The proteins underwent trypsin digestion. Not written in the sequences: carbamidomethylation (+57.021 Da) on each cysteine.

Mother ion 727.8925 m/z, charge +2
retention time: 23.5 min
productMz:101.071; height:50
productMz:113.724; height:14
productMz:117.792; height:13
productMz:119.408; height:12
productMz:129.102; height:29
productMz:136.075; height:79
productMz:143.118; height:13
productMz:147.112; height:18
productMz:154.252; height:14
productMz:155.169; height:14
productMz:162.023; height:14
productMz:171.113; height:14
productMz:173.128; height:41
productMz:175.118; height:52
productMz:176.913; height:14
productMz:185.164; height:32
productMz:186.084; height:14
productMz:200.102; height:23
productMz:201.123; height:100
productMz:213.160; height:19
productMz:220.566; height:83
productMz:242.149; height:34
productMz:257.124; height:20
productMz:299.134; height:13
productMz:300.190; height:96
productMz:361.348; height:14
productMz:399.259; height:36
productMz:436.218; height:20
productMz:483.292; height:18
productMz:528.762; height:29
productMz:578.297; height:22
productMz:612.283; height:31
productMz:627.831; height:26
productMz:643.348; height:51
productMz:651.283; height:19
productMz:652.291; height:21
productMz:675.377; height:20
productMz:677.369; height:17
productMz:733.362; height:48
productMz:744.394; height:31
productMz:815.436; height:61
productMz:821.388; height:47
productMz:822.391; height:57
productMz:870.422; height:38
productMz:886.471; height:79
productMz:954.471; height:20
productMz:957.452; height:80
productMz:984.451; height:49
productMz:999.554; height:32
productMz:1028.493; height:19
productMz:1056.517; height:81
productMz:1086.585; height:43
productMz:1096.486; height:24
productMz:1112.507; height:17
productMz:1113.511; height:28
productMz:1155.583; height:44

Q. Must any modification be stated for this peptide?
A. No, none to report.

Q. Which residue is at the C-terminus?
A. Arginine (R)

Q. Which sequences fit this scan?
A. TVVVVSHGLEQMR, probability 99%

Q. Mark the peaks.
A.
imm Q	101.071
a2	173.128
y1	175.118
b2	201.123
b3	300.190
b4	399.259
y9^2+	528.762
y10^2+	578.297
y11^2+	627.831
y12^2+	677.369
y6	733.362
y7	870.422
y8	957.452
y9	1056.517
y10	1155.583

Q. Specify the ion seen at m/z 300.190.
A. That peak, m/z 300.190, is b3: the first 3 residues (TVV), charge 1+.